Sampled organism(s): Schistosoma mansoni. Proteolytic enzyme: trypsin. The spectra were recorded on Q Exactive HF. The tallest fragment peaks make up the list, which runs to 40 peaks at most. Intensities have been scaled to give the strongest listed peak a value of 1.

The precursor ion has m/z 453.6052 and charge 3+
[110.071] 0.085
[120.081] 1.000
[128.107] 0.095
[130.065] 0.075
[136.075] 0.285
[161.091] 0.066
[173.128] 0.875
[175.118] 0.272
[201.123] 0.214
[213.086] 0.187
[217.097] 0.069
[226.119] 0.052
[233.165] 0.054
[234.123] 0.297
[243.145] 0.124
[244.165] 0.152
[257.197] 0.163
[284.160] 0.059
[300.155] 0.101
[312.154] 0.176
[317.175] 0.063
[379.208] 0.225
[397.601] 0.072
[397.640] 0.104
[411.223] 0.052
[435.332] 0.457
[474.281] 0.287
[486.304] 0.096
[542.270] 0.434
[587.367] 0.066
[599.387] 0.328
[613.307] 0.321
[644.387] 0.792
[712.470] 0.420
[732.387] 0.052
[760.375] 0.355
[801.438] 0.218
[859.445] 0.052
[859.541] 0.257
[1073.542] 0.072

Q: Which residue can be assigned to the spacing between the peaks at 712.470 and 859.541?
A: Peak-to-peak difference 147.071; matches phenylalanine (F), residue mass 147.068.

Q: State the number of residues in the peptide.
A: The peptide is 12 residues long.

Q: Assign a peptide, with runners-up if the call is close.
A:
  SIADIFLINKPK	99%

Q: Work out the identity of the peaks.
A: 244.165 y2, 486.304 y4, 599.387 y5, 712.470 y6, 859.541 y7, 201.123 b2, 173.128 a2, 300.155 internal-IAD, 120.081 immonium F
Probable second peptide in the scan: TSPDVVFAYGFR, 3+, precursor 453.56. Ions: 175.118 y1, 379.208 y3, 542.270 y4, 613.307 y5, 760.375 y6, 859.445 y7, 1073.542 y9